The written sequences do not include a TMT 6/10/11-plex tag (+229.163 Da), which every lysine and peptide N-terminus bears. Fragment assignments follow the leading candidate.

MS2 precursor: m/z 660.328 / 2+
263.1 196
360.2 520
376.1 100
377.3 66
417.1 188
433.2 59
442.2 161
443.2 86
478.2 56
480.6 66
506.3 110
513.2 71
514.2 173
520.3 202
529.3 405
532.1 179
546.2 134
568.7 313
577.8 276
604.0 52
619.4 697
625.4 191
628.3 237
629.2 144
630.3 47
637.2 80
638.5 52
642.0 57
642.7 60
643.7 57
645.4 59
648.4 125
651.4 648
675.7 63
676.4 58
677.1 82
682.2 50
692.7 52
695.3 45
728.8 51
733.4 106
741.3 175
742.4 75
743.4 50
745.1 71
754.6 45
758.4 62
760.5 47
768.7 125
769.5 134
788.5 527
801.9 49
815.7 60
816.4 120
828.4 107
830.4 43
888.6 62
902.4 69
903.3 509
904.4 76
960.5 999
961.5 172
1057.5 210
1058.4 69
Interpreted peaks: 263.1: y2; 360.2: y3; 417.1: y4; 532.1: y5; 695.3: y6; 478.2: b2; 625.4: b3; 788.5: b4; 903.3: b5; 960.5: b6; 1057.5: b7; 514.2: y5-H2O; 651.4: parent-H2O++; 904.4: b5 13C; 961.5: b6 13C; 1058.4: b7 13C
Suggested sequence: FTFYDGPPF (99%)
Mods: only the fixed ones
Theoretical neutral mass: 1318.6437 Da
Backbone bonds with an ion: 6 of 8
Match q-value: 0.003
Protein's organism: Homo sapiens
Observed mass: 1318.641 Da

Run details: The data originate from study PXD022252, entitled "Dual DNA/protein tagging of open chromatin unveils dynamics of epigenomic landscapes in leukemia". The sample under study is from Homo sapiens. Sample conditions: material: nuclear lysate; extract: streptavidin enrichment of biotin-tagged chromatin proteins. For digestion, trypsin was used. Run on LTQ Orbitrap, fragmented with CID. The fragment scans are low resolution (about ±0.5 m/z).